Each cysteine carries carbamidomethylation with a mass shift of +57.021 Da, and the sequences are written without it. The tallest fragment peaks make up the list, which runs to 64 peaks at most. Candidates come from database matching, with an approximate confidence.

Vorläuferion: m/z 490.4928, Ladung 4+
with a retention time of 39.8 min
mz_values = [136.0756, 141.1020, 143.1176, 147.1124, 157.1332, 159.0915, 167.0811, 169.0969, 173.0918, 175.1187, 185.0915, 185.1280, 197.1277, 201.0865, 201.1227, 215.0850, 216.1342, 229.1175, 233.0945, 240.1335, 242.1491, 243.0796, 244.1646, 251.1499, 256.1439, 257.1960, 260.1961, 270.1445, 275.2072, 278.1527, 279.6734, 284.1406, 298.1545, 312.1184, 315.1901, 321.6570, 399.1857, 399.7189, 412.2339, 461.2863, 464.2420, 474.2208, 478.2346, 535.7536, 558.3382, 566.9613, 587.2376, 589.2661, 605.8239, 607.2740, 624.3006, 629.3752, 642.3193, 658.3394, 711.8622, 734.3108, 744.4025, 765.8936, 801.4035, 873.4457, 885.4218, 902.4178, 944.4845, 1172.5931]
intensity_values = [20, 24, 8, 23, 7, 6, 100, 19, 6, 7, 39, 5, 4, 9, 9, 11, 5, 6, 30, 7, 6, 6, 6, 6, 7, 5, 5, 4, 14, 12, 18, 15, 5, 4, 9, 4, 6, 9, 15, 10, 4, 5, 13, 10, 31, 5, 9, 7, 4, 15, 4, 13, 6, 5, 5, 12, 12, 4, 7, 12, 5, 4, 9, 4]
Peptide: EMPATEKDLAEDAPWKK
Match confidence: 99%
Mods: none
Formula: C86H135N21O29S
Monoisotopic mass: 1957.9455 Da
Precursor error: -1.8 ppm
Share of listed intensity explained: 35%
Source protein: Filamin-A (FLNA, P21333)
Location: 27-43
Precursor neutral mass: 1957.942 Da
Order not fixed by the main ion series: E1-M2, T5-K7, D8-L9
Peak annotations: 147.11 (y1) | 275.21 (y2) | 461.29 (y3) | 558.34 (y4) | 279.67 (y4++) | 629.38 (y5) | 315.19 (y5++) | 744.40 (y6) | 873.45 (y7) | 944.48 (y8) | 1172.59 (y10) | 765.89 (y13++) | 801.40 (y14++) | 566.96 (y15+++) | 257.20 (y2-H2O) | 243.08 (b2-H2O) | 233.09 (a2) | 270.14 (int(PAT)) | 399.19 (int(PATE)) | 412.23 (int(PWK)) | 474.22 (int(TEKD)) | 159.09 (Imm-W)

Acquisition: Sample species: Homo sapiens. Conditions of this sample: clinical group: rheumatoid arthritis; material: CD4+ T cells; treatment: tocilizumab; time: 4 months; method: LC-MS/MS Q Exactive. Fragmentation by HCD.